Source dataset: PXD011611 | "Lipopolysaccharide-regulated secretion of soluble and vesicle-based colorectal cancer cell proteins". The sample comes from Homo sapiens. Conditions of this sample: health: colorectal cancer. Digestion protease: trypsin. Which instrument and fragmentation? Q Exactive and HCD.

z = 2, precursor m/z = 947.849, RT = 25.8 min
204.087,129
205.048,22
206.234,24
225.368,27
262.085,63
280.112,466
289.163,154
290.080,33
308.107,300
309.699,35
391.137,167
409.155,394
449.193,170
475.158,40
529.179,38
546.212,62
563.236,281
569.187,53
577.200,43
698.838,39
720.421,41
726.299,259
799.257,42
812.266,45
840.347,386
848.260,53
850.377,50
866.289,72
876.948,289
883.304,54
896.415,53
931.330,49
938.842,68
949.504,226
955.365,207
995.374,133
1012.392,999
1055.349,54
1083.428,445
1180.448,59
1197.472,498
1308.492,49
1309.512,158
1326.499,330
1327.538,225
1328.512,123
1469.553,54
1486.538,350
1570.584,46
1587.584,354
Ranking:
1. C[Carbamidomethyl]FTC[Carbamidomethyl]ENAGDNYNC[Carbamidomethyl]NR | 99%
Formula: C73H107N25O29S3 | Backbone bonds with an ion: 12 of 14 | Protein match: Ly6/PLAUR domain-containing protein 6B (LYPD6B, Q8NI32) | Location: 62-76 | Taxon: Homo sapiens | Precursor neutral mass: 1893.683 Da | Order not fixed by the main ion series: C1-F2, N14-R15
Ion assignments: internal TC[Carbamidomethyl] = 262.085 | a2 = 280.112 | y2 = 289.163 | internal C[Carbamidomethyl]E = 290.080 | b2 = 308.107 | b3-H2O = 391.137 | b3 = 409.155 | y3 = 449.193 | internal C[Carbamidomethyl]ENA = 475.158 | y4-NH3 = 546.212 | y4 = 563.236 | b4 = 569.187 | y5 = 726.299 | b6 = 812.266 | y6 = 840.347 | b7-NH3 = 866.289 | b7 = 883.304 | prec-H2O²⁺ = 938.842 | y7 = 955.365 | y8-NH3 = 995.374 | y8 = 1012.392 | b9 = 1055.349 | y9 = 1083.428 | y10-NH3 = 1180.448 | y10 = 1197.472 | y11-H2O = 1308.492 | y11-NH3 = 1309.512 | y11 = 1326.499 | y12 = 1486.538 | y13-NH3 = 1570.584 | y13 = 1587.584